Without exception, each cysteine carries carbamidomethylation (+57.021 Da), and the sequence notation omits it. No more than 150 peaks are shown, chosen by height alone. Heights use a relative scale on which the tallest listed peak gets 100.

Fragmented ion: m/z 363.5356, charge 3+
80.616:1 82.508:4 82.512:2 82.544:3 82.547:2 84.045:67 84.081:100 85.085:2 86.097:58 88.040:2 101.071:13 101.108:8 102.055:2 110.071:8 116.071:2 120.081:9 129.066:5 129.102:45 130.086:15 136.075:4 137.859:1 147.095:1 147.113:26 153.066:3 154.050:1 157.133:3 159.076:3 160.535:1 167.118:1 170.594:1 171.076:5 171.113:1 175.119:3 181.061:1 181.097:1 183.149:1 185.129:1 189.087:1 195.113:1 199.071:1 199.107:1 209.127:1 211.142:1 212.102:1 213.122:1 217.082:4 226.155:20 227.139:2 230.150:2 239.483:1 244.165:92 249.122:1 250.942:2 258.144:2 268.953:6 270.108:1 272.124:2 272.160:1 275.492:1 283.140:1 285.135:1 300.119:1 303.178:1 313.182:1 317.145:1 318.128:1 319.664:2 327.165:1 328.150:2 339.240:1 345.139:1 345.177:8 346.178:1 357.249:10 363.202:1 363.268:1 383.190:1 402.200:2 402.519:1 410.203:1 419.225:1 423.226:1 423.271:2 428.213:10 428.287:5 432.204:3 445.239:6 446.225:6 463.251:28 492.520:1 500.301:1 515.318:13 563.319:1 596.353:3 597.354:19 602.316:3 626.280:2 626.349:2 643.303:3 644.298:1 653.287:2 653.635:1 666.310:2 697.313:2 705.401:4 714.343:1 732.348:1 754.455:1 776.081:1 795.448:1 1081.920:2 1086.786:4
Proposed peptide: KTDTQSAIPK
Assignment confidence: 0.99
Alternative assignments: none found
Modified residues: none; Precursor mass error: -2.2 ppm; Explained intensity: 72%; Cleavages seen: 8 of 9; From protein: Large ribosomal subunit protein uL30 (A0A3Q0KJS8); Residues: 6-15; Organism: Schistosoma mansoni; Measured neutral mass: 1087.585 Da; Residues the ladder does not order: K1-T2
Fragment annotation: 84.045 (immonium Q-NH3), 84.081 (immonium K-NH3), 85.085 (immonium K-NH3 iso1), 86.097 (immonium L/I), 88.040 (immonium D), 101.071 (immonium Q), 101.108 (a1), 129.102 (y1-H2O), 130.086 (y1-NH3), 147.113 (y1), 213.122 (b2-NH3), 226.155 (y2-H2O), 227.139 (y2-NH3), 230.150 (b2), 244.165 (y2), 272.160 (internal SAI), 300.119 (internal TDT-H2O), 317.145 (internal TQS), 318.128 (internal TDT), 327.165 (b3-H2O), 328.150 (b3-NH3), 339.240 (y3-H2O), 345.139 (internal DTQ), 345.177 (b3), 346.178 (b3 iso1), 357.249 (y3), 423.226 (b8 2+), 428.213 (b4-H2O), 428.287 (y4), 446.225 (b4), 515.318 (y5), 626.349 (y6-NH3), 643.303 (b6-H2O), 714.343 (b7-H2O), 732.348 (b7)

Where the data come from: Species: Schistosoma mansoni. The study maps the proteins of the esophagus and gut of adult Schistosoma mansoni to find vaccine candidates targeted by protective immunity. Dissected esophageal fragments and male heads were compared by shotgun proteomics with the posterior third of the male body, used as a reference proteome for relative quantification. Sample details: material: esophageal fragment; time: adult, 45 days after mouse infection. Protein cleavage by trypsin.